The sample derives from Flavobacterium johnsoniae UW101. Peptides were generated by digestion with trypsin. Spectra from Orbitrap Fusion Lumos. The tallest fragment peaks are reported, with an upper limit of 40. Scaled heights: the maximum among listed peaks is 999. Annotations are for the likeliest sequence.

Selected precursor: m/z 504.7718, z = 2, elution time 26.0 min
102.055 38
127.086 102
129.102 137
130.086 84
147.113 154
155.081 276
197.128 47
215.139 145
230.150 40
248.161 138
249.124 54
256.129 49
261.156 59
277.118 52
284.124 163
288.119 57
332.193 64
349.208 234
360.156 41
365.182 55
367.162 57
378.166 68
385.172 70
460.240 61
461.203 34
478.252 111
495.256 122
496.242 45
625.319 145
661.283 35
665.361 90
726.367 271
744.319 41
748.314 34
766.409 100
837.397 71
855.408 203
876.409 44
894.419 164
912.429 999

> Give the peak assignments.
  147.113 y1 +K
  261.156 y2 +N
  332.193 y3 +A
  495.256 y4 +Y
  665.361 y6 +GL
  766.409 y7 +T
  129.102 y1-H2O
  130.086 y1-NH3
  102.055 a1
  215.139 a2

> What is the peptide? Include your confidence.
1) ELTGLYANK (confident, 99%)